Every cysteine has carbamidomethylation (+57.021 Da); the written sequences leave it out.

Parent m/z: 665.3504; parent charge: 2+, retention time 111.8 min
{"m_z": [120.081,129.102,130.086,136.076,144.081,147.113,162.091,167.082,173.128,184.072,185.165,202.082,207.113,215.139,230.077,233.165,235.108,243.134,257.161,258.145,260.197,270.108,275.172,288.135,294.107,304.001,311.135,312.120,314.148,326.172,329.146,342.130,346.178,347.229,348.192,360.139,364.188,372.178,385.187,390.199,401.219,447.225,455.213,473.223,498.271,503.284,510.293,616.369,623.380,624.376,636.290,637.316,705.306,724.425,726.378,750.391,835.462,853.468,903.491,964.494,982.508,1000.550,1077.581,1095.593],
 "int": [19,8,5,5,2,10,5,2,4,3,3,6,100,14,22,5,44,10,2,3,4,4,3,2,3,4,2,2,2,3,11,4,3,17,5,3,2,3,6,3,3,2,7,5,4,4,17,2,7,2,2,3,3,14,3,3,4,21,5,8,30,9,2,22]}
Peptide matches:
- SFLEETLYSIK (confident)
Mods: none
Monoisotopic mass: 1328.6864 Da
Explained intensity: 71%
Cleavages seen: 9 of 10
From protein: Type VI secretion protein, VC_A0114 family (HCBAA847_1601, A0AAI8QGN0)
Position in protein: 224-234
Neutral mass: 1328.686 Da
Labelled peaks:
m/z 120.081: imm F
m/z 129.102: y(1)-H2O
m/z 130.086: y(1)-NH3
m/z 136.076: imm Y
m/z 147.113: y(1)
m/z 207.113: a(2)
m/z 215.139: internal TL
m/z 235.108: b(2)
m/z 243.134: internal LE
m/z 260.197: y(2)
m/z 342.130: internal EET-H2O
m/z 346.178: internal LYS-H2O
m/z 347.229: y(3)
m/z 348.192: b(3)
m/z 360.139: internal EET
m/z 364.188: internal LYS
m/z 372.178: internal LEE
m/z 473.223: internal LEET
m/z 510.293: y(4)
m/z 623.380: y(5)
m/z 724.425: y(6)
m/z 835.462: y(7)-H2O
m/z 853.468: y(7)
m/z 964.494: y(8)-H2O
m/z 982.508: y(8)
m/z 1077.581: y(9)-H2O
m/z 1095.593: y(9)

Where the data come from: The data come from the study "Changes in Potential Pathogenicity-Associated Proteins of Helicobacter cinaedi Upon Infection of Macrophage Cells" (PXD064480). This sample is of Helicobacter cinaedi CCUG 18818 = ATCC BAA-847 origin. The sample: strain: ATCC BAA-847. Proteins were cut into peptides with trypsin. The spectra were recorded on Q Exactive HF.